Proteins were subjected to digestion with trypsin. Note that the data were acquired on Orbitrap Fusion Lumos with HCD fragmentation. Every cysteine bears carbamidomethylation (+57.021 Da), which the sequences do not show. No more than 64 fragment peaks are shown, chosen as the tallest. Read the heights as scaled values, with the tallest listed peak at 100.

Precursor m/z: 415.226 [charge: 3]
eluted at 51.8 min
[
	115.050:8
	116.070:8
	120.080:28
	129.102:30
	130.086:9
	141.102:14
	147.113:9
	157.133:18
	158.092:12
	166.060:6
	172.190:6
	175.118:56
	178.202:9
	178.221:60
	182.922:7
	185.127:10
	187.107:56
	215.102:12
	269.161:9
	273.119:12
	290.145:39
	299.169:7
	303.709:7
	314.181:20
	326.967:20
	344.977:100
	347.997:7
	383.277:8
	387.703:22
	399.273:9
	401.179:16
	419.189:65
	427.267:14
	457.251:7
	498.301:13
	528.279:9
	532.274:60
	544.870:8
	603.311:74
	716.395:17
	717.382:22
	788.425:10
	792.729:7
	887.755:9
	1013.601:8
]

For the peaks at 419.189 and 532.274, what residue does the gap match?
Subtraction gives 113.085, which matches the residue mass of leucine or isoleucine (L/I) (113.084).

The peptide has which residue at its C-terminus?
Arginine (R)

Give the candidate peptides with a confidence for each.
DVK[+114.0429]ALAIEDR, probability 99%

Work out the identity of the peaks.
157.133,int. AL-CO
158.092,y1-NH3+
175.118,y1+
185.127,int. AL
187.107,a2+
215.102,b2+
273.119,y2-NH3+
290.145,y2+
314.181,int. K[+114.0429]A
401.179,y3-H2O+
419.189,y3+
427.267,int. K[+114.0429]AL
498.301,int. K[+114.0429]ALA
528.279,b4+
532.274,y4+
603.311,y5+
716.395,y6+

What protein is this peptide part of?
Kelch-like protein 11 (KLHL11, Q9NVR0), residues 493 to 502.

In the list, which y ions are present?
y1, y2, y3, y4, y5 and y6.

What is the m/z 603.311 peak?
The peak at m/z 603.311 is y5+: the last 5 residues (AIEDR), charge 1+.